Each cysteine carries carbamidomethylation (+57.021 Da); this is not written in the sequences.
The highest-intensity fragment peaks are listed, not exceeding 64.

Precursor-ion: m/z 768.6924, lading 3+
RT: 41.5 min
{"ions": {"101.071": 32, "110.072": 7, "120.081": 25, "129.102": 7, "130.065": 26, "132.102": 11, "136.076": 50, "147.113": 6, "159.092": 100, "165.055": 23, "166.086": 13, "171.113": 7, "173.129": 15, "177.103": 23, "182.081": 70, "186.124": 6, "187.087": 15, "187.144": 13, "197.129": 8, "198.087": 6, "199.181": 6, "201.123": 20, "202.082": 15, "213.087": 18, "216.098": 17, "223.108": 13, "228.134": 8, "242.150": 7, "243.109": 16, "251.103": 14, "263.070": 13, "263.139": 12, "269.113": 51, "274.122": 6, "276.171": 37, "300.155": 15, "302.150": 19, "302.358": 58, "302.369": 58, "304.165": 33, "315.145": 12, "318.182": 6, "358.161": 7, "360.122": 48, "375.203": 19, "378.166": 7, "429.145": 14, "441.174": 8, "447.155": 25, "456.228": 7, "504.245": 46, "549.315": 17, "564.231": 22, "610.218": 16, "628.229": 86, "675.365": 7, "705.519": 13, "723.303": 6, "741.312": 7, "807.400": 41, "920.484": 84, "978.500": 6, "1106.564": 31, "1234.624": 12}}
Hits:
* AAGIHVEELWQSNQLPDM(ox)SY | 90%
Modifications: oxidation on M18; Formula: C101H150N26O34S; Theoretical neutral mass: 2303.0528 Da; Precursor error: +1.1 ppm; Bonds covered: 9 of 19; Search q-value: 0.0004; Organism: Legionella pneumophila; Neutral mass: 2303.055 Da; Peptide ends: one end was not made by the enzyme; Order not shown by the fragments: A1-V6, S12-Q14, P16-M18
Marked peaks: 101.071 immonium Q, 110.072 immonium H, 136.076 immonium Y, 159.092 immonium W, 171.113 int GI, 182.081 y1, 198.087 int QS-H2O, 202.082 int SN, 213.087 int PD, 216.098 int QS, 242.150 int QL, 243.109 int NQ, 251.103 y2-H2O, 263.070 int DM(ox), 269.113 y2, 315.145 int WQ, 358.161 int VEE, 360.122 int PDM(ox), 447.155 int PDM(ox)S, 549.315 b6, 564.231 y5-CH4SO, 610.218 y5-H2O, 628.229 y5, 723.303 y6-H2O, 741.312 y6, 807.400 b8, 920.484 b9, 1106.564 b10, 1234.624 b11

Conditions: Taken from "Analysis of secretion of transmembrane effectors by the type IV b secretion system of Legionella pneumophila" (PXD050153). Sampled organism(s): Legionella pneumophila. The protease here was trypsin. Precursors were fragmented using HCD; instrument: Q Exactive.